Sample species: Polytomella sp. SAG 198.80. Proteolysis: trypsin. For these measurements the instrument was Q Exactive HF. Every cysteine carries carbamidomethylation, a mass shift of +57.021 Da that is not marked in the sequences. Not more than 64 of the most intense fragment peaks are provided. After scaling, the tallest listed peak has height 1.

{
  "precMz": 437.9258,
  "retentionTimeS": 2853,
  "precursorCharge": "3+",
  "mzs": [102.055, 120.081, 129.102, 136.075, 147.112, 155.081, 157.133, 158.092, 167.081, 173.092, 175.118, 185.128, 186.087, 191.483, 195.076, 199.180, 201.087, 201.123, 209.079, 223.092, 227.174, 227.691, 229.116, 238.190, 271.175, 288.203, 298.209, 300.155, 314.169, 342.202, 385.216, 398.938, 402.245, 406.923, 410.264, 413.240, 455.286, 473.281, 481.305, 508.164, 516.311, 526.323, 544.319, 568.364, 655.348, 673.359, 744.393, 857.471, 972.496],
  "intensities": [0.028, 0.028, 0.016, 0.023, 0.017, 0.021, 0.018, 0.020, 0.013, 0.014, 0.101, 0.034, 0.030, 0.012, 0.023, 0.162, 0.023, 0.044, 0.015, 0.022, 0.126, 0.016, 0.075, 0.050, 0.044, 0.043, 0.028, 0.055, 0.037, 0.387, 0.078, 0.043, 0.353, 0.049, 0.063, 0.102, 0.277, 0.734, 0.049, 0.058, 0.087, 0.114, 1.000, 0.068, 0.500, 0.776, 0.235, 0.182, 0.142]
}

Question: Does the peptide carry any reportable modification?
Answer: Nope.

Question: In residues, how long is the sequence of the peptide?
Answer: 12 residues.

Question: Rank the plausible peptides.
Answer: LLLDLAEAANLR - 0.99

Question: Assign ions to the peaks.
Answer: 102.06 is imm(E) | 157.13 is internal-LA-CO | 158.09 is y_1-NH3 | 173.09 is internal-AE-CO | 175.12 is y_1 | 185.13 is internal-LA | 186.09 is internal-AN | 199.18 is a_2 | 201.09 is internal-AE | 201.12 is internal-LD-CO | 227.17 is b_2 | 229.12 is internal-LD | 271.18 is y_2-NH3 | 288.20 is y_2 | 300.16 is internal-DLA | 314.17 is internal-LAE | 342.20 is internal-LLD | 385.22 is y_3-NH3 | 402.25 is y_3 | 413.24 is internal-LDLA | 455.29 is b_4 | 473.28 is y_4 | 544.32 is y_5 | 568.36 is b_5 | 655.35 is y_6-H2O | 673.36 is y_6 | 744.39 is y_7 | 857.47 is y_8 | 972.50 is y_9

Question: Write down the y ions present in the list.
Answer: y1, y2, y3, y4, y5, y6, y7, y8 and y9.

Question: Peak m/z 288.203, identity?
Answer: It is y_2 at m/z 288.203: the last 2 residues (LR), charge 1+.

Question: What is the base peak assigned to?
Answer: The ion y_5 gives the peak at m/z 544.319; it corresponds to the last 5 residues (AANLR), charge 1+.

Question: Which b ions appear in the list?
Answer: b2, b4 and b5.